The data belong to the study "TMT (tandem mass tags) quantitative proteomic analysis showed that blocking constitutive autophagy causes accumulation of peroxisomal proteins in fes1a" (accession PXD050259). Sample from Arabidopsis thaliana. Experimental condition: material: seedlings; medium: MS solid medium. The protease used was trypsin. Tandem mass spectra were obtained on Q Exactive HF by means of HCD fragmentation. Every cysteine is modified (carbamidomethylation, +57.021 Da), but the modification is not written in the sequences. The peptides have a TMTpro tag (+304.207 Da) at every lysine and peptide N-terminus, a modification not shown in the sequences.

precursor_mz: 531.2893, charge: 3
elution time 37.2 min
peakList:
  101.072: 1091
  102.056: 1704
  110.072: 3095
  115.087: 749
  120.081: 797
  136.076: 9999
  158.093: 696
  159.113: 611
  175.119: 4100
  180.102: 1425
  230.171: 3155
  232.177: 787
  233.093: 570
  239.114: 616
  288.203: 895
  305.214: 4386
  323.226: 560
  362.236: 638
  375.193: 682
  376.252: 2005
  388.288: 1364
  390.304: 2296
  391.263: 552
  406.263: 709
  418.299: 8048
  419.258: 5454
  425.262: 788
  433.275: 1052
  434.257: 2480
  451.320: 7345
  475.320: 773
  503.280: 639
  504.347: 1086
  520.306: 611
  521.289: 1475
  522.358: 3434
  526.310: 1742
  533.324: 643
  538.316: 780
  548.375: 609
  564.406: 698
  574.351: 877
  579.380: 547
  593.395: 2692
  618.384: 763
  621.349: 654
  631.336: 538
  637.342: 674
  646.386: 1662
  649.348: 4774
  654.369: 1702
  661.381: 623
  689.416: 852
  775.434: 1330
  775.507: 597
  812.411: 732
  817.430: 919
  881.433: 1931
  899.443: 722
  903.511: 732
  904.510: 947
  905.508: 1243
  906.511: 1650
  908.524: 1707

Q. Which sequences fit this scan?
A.
* NLNEYQTHLR (0.99)

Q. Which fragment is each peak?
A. 101.072 = Q immonium; 102.056 = E immonium; 110.072 = H immonium; 136.076 = Y immonium; 158.093 = y1-NH3; 175.119 = y1; 288.203 = y2; 305.214 = whole tag; 391.263 = a1; 419.258 = b1; 425.262 = y3; 504.347 = a2; 526.310 = y4; 618.384 = a3; 637.342 = y5-NH3; 646.386 = b3; 654.369 = y5; 775.434 = b4; 817.430 = y6